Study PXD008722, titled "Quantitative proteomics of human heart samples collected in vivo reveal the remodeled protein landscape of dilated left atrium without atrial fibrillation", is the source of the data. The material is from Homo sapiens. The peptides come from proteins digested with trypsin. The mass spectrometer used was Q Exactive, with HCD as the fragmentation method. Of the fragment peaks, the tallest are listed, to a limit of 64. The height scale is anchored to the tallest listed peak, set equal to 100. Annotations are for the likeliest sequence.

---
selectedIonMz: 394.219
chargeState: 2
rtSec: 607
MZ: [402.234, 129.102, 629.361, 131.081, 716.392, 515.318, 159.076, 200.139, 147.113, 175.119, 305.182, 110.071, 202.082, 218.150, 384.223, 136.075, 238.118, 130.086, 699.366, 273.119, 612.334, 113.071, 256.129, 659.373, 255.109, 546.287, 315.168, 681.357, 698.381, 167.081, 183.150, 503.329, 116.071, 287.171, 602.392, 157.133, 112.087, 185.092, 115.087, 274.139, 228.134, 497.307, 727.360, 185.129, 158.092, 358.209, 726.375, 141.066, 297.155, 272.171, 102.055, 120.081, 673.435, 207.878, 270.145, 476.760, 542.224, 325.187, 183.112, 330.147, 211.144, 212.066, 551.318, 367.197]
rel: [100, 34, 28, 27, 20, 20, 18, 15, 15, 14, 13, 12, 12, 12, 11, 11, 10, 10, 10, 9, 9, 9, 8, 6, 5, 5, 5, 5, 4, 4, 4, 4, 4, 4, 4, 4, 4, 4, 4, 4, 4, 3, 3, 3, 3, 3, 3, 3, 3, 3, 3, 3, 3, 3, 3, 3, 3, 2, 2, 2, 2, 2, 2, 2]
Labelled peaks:
147.11 y1+
218.15 y2+
305.18 y3+
402.23 y4+
515.32 y5+
629.36 y6+
716.39 y7+
159.08 b2+
273.12 b3+
129.10 y1-H2O+
130.09 y1-NH3+
200.14 y2-H2O+
287.17 y3-H2O+
384.22 y4-H2O+
497.31 y5-H2O+
612.33 y6-NH3+
698.38 y7-H2O+
699.37 y7-NH3+
141.07 b2-H2O+
255.11 b3-H2O+
131.08 a2+
167.08 int. PS-H2O
183.15 int. LP-CO
185.09 int. PS
202.08 int. SN
211.14 int. LP
228.13 int. NL
238.12 int. PSA-H2O
256.13 int. PSA
297.16 int. SNL-H2O
315.17 int. SNL
325.19 int. NLP
ID: ASNLPSAK 99%
PTMs: none; Molecular formula: C33H58N10O12; Intensity explained: 76%; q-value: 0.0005; From protein: Isoform 8 of Dysferlin (DYSF, O75923-8); Residues: 9-16; Species: Homo sapiens; Observed mass: 786.423 Da